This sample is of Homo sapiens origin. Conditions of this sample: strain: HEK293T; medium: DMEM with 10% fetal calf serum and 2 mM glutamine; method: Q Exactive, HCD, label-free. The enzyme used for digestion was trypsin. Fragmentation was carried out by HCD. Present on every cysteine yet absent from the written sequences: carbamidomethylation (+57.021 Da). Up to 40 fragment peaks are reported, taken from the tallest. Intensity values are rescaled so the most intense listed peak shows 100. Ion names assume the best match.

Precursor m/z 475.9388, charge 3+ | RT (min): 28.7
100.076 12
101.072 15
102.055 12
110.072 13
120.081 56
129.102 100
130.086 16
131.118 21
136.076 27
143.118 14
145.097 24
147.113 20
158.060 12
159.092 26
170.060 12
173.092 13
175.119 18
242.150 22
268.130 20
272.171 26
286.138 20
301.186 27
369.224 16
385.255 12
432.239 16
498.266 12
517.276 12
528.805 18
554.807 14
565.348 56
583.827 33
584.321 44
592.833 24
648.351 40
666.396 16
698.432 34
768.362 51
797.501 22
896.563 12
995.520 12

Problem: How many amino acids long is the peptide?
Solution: 12 residues long.

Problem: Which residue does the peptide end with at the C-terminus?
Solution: Arginine, R.

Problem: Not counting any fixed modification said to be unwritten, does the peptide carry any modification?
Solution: No, none.

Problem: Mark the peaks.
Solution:
ion	m/z
y1	175.119
y2	272.171
y3	385.255
y6	698.432
y7	797.501
y8	896.563
y9 2+	528.805
y10 2+	592.833
b2	242.150
y10-NH3 2+	584.321
y11-NH3 2+	648.351
Q immonium	101.072

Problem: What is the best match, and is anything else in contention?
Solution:
1. IQQCVVANKLPR | 99%